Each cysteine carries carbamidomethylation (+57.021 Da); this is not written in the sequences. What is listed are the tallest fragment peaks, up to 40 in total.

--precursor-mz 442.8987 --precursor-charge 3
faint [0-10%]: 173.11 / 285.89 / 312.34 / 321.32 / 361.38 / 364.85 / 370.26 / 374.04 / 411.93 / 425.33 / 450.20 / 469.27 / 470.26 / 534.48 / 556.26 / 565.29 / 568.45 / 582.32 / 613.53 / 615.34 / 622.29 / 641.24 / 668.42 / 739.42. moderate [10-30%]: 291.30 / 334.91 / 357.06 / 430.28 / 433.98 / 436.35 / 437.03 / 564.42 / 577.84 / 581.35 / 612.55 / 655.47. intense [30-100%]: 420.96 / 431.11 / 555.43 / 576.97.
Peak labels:
581.35,y_5
291.30,y_5(2+)
668.42,y_6
334.91,y_6(2+)
739.42,y_7
370.26,y_7(2+)
420.96,y_8(2+)
534.48,y_10(2+)
564.42,y_5-NH3
469.27,b_4-H2O
470.26,b_4-NH3
321.32,b_6-H2O(2+)
364.85,b_7-H2O(2+)
437.03,precursor-H2O(3+)
582.32,y_5 M+1
Interpretation: QMNITASPVHTK
Match probability: 99%
Theoretical neutral mass: 1325.6762 Da; Precursor error: -1.4 ppm; Bonds covered: 5 of 11

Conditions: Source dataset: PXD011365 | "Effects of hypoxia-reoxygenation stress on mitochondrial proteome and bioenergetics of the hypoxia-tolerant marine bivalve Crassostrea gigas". The sample was obtained from Magallana gigas. Recorded for this sample: material: gill mitochondria; extract: phosphoprotein-enriched mitochondrial proteins. The proteins were cleaved with trypsin. Fragment masses are of low resolution, good to about 0.5 m/z.